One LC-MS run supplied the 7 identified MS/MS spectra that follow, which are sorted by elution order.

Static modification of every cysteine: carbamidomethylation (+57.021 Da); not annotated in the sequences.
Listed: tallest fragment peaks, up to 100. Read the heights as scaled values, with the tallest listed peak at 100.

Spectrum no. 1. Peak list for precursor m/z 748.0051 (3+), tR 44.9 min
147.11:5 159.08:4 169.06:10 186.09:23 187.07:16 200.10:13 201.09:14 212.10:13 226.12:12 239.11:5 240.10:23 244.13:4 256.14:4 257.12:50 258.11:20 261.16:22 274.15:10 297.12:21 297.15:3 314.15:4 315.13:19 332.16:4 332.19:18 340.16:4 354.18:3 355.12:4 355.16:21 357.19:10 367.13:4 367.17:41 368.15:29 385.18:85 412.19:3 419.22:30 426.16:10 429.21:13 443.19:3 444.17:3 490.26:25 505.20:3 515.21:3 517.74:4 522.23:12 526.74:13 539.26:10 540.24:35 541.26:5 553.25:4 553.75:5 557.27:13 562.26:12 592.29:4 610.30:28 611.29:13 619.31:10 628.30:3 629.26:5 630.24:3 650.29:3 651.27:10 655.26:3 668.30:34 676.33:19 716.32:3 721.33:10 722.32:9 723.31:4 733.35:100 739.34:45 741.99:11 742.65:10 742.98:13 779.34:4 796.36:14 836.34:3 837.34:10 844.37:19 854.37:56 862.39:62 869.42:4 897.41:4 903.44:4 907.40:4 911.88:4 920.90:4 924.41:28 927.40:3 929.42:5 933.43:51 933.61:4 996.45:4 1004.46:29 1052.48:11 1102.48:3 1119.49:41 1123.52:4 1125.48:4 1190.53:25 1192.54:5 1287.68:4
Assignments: y1 147.11 | int. AS 159.08 | b2-NH3 169.06 | b2 186.09 | int. EG 187.07 | int. AQ 200.10 | int. AE 201.09 | int. QP 226.12 | b3-H2O 239.11 | b3-NH3 240.10 | y2-NH3 244.13 | b3 257.12 | y2 261.16 | int. EGQ-H2O 297.12 | int. GQQ 314.15 | int. EGQ 315.13 | y3 332.19 | int. GAQP 354.18 | int. PGAE 355.16 | a4 357.19 | y8^2 367.17 | b4-NH3 368.15 | b4 385.18 | y4 419.22 | int. EGQQ 443.19 | y5 490.26 | b6-NH3 522.23 | b6 539.26 | int. PGAEGQ 540.24 | b7-H2O 592.29 | b7 610.30 | y6 619.31 | y7 676.33 | y8-NH3 716.32 | b8-H2O 721.33 | y8 733.35 | b8 739.34 | b9-NH3 779.34 | b9 796.36 | y9-H2O 844.37 | y9 862.39 | b10-NH3 907.40 | y20-NH3^2 920.90 | b10 924.41 | y20^2 929.42 | y10 933.43 | y11 1004.46 | b11 1052.48 | y12 1119.49 | b12 1123.52 | y13 1190.53
Assignment: QGAQPGAEGQQADAAEGGEASANK
Assignment confidence: confident
Modified residues: none; Formula: C88H140N30O39; Calculated monoisotopic mass: 2240.9894 Da; Measured neutral mass: 2240.993 Da

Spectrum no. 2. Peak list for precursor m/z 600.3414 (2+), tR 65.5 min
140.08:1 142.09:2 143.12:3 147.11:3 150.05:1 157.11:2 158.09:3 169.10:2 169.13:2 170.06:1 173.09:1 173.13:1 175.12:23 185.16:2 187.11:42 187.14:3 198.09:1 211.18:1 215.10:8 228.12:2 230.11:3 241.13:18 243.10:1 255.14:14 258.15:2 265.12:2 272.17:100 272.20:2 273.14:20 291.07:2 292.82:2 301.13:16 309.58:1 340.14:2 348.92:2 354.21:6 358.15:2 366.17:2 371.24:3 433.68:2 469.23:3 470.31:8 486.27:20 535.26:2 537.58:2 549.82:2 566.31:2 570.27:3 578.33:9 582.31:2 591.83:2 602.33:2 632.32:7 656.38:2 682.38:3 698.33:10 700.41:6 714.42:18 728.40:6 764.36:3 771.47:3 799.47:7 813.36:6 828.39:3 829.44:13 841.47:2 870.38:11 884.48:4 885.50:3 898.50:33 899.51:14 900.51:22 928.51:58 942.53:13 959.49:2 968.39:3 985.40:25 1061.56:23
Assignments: y1-H2O 157.11 | y1-NH3 158.09 | y1 175.12 | b2-NH3 241.13 | y2-NH3 255.14 | y2 272.17 | b3-NH3 354.21 | b3 371.24 | b4 486.27 | y9^2 549.82 | parent-NH3^2 591.83 | b6-H2O 682.38 | b6 700.41 | y6 714.42 | a7 771.47 | b7 799.47 | y7 829.44 | a8 900.51 | b8 928.51 | y8 942.53
Assignment: TRIDLTVEPR
Assignment confidence: confident
Modified residues: none; Formula: C51H90N16O17; Calculated monoisotopic mass: 1198.6670 Da; Measured neutral mass: 1198.668 Da
Probably co-isolated: HYGIEEVPVR (2+, m/z 599.81): b2 301.13 | y4 470.31 | y6 728.40 | b7 828.39 | y8 898.50 | y9 1061.56

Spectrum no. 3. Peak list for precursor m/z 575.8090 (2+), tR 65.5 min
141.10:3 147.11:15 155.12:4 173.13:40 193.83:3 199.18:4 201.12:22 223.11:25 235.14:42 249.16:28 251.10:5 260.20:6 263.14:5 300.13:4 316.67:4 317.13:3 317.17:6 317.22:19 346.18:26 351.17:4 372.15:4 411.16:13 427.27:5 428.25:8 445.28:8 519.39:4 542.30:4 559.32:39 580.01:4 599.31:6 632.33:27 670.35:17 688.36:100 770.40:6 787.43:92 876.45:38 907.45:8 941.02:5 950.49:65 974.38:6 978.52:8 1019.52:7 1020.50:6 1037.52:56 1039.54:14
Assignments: y1 147.11 | a2 173.13 | b2 201.12 | int. SY-CO 223.11 | int. YV-CO 235.14 | int. SY 251.10 | y2 260.20 | int. YV 263.14 | int. NQG 300.13 | y3 317.22 | b3-H2O 346.18 | int. ENQ 372.15 | y4-NH3 428.25 | y4 445.28 | y5-NH3 542.30 | y5 559.32 | y6-H2O 670.35 | y6 688.36 | y7-NH3 770.40 | y7 787.43 | y8 950.49 | y9-H2O 1019.52 | y9-NH3 1020.50 | y9 1037.52
Assignment: LSYVENQGLK
Assignment confidence: confident
Modified residues: none; Formula: C51H83N13O17; Calculated monoisotopic mass: 1149.6030 Da; Measured neutral mass: 1149.603 Da

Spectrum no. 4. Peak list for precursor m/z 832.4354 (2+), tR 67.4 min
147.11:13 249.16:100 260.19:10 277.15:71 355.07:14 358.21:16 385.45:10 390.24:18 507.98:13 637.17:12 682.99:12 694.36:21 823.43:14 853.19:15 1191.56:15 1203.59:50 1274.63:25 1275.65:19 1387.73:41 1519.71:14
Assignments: y1 147.11 | a2 249.16 | y2 260.19 | b2 277.15 | b3 390.24 | y13^2 694.36 | parent-H2O^2 823.43 | y11 1203.59 | y12 1274.63
Assignment: YIIAGTDRPDSNTLK
Assignment confidence: fairly confident
Modified residues: none; Formula: C72H118N20O25; Calculated monoisotopic mass: 1662.8577 Da; Measured neutral mass: 1662.856 Da

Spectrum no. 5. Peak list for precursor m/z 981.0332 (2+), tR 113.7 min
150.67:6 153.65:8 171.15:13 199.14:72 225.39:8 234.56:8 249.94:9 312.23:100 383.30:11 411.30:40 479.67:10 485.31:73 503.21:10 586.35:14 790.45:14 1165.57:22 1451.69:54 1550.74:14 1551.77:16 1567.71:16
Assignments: a2 171.15 | b2 199.14 | b3 312.23 | a4 383.30 | b4 411.30 | y4 485.31 | y5 586.35 | y7 790.45 | y10 1165.57 | y13 1451.69
Assignment: VVLVVNTASQCGFTPQLK
Assignment confidence: fairly confident
Modified residues: only the fixed ones; Formula: C87H145N23O26S; Calculated monoisotopic mass: 1960.0452 Da; Measured neutral mass: 1960.052 Da

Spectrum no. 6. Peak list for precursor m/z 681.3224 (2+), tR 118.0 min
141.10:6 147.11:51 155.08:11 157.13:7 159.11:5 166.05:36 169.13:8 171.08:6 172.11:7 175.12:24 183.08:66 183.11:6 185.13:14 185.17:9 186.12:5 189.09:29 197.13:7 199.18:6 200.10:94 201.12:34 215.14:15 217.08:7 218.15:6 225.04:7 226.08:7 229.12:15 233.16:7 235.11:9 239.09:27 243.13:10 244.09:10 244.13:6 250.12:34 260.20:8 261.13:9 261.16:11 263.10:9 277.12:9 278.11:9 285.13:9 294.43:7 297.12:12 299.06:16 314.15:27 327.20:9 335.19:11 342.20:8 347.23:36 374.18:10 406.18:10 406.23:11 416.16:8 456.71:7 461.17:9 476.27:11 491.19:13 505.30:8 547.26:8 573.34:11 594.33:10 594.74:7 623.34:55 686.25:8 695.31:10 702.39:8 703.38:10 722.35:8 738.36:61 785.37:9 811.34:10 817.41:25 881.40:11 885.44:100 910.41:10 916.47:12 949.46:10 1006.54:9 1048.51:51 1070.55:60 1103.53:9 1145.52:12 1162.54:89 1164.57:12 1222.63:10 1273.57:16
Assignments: y1 147.11 | a2 172.11 | b2-NH3 183.08 | int. SL-H2O 183.11 | int. ES-CO 189.09 | b2 200.10 | int. SL 201.12 | int. ES 217.08 | int. FD-CO 235.11 | int. NY-CO 250.12 | y2 260.20 | int. FD 263.10 | int. FE 277.12 | int. NY 278.11 | b3-NH3 297.12 | b3 314.15 | y3 347.23 | y4 476.27 | y5 623.34 | y6 738.36 | y7 885.44 | y8 1048.51 | y9-NH3 1145.52 | y9 1162.54 | y10-NH3 1273.57
Assignment: AQNYFDFESLK
Assignment confidence: confident
Modified residues: none; Formula: C63H88N14O20; Calculated monoisotopic mass: 1360.6299 Da; Measured neutral mass: 1360.630 Da

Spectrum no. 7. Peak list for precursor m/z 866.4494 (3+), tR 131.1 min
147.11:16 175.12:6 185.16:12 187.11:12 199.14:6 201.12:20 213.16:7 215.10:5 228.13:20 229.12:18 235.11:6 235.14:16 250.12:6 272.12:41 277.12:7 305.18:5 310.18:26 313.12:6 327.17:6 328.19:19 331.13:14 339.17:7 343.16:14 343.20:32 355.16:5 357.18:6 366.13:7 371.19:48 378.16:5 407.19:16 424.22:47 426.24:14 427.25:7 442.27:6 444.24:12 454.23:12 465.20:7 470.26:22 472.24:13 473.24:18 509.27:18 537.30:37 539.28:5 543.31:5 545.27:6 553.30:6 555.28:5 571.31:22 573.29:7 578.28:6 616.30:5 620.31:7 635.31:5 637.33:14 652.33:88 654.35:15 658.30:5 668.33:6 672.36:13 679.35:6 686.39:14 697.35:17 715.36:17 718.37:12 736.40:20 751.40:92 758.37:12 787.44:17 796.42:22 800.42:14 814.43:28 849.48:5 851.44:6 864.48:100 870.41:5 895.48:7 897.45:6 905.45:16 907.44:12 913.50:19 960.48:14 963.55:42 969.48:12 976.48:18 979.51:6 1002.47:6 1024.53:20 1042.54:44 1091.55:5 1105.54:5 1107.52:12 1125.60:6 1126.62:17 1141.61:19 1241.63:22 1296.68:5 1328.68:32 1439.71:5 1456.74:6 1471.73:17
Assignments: y1 147.11 | int. VL-CO 185.16 | int. SV 187.11 | int. VV 199.14 | int. VT 201.12 | int. VL 213.16 | int. DV 215.10 | int. VQ 228.13 | int. VE 229.12 | b3 272.12 | y2 310.18 | int. QSD-H2O 313.12 | int. VVE 328.19 | int. QSD 331.13 | int. EVQ-H2O 339.17 | int. DIN 343.16 | a4 343.20 | int. EVQ 357.18 | int. SDY 366.13 | b4 371.19 | int. DYV 378.16 | y3-NH3 407.19 | y3 424.22 | int. VVEV 427.25 | b5 470.26 | y4 537.30 | a6 543.31 | b6-H2O 553.30 | b6 571.31 | y5 652.33 | b8-H2O 697.35 | b8 715.36 | y6 751.40 | b9-H2O 796.42 | b9 814.43 | y7 864.48 | b10-H2O 895.48 | b10 913.50 | y8 963.55 | b11-H2O 1024.53 | b11 1042.54 | y9 1126.62 | b12 1141.61 | y10 1241.63 | y11 1328.68 | y12-NH3 1439.71 | y12 1456.74 | b15 1471.73
Assignment: VGDVVTGSVVEVQSDYVLVDINYK
Assignment confidence: confident
Modified residues: none; Formula: C116H185N27O40; Calculated monoisotopic mass: 2596.3272 Da; Measured neutral mass: 2596.326 Da

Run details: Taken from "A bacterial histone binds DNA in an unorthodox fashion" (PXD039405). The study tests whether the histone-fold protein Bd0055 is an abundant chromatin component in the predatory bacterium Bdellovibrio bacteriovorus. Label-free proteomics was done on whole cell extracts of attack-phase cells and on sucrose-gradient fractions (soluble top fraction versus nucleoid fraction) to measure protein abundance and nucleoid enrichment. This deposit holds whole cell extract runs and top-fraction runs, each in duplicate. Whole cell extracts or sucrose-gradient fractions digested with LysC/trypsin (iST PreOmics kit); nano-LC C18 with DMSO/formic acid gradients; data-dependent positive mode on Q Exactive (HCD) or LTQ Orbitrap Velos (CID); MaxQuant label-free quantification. Conditions of this sample: organism: Bdellovibrio bacteriovorus; material: cells; extract: whole cell extract; method: Q Exactive, HCD, 120 min gradient. Digestion was done with trypsin. Fragmentation = HCD.